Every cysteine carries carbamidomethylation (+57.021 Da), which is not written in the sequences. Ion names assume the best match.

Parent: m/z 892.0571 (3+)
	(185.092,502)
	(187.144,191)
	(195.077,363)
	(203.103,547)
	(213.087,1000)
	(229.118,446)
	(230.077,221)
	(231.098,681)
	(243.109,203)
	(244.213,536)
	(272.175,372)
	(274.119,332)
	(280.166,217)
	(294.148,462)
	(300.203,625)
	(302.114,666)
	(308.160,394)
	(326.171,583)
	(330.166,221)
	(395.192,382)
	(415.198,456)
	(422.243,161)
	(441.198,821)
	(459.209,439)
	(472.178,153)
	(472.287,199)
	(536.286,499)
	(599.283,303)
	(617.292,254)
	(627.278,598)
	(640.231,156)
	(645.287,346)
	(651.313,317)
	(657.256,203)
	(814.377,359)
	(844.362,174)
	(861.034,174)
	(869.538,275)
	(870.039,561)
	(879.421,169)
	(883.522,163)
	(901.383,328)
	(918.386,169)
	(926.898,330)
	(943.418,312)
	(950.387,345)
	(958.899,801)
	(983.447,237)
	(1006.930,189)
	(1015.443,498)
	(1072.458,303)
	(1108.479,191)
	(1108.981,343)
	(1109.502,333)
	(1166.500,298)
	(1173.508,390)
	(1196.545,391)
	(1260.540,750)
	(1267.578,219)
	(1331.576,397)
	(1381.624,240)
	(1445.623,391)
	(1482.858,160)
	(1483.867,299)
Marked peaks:
a2	203.10
b2-H2O	213.09
internal LD	229.12
internal DN	230.08
b2	231.10
internal NQ	243.11
internal DW-CO	274.12
y2	294.15
internal DW	302.11
b3-H2O	326.17
internal TLD	330.17
internal LDW	415.20
y3	422.24
b4-H2O	441.20
b4	459.21
internal DNNQ	472.18
y4-CH4SO	472.29
y4	536.29
a5	617.29
b5-H2O	627.28
b5	645.29
y5	651.31
y6	814.38
y14++	844.36
y7-CH4SO	879.42
y15++	901.38
y16-CH4SO++	926.90
y7	943.42
y16-NH3++	950.39
y16++	958.90
y17-CH4SO++	983.45
y17-NH3++	1006.93
y17++	1015.44
y8	1072.46
y18++	1108.48
y18++ isotope	1108.98
y9	1173.51
y10-CH4SO	1196.55
y10	1260.54
y11-CH4SO	1267.58
y11	1331.58
y12-CH4SO	1381.62
y12	1445.62
Best candidate: ETLDWIDNNQNASTEEYDNKM(+15.99)K [high, 99%]
PTMs: oxidation on M21; Elemental formula: C111H168N30O45S; Calculated mass: 2673.1501 Da; Error: -0.2 ppm; Backbone bonds with an ion: 17 of 21; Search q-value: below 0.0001; Organism: Entamoeba histolytica

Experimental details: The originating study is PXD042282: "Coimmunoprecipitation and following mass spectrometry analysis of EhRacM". In terms of species, the sample is from Entamoeba histolytica HM-1:IMSS. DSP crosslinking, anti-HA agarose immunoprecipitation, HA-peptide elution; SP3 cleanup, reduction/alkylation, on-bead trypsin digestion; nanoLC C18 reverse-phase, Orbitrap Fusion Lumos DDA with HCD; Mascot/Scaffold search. The proteins had been digested by trypsin. The peptides were measured on Orbitrap Fusion Lumos.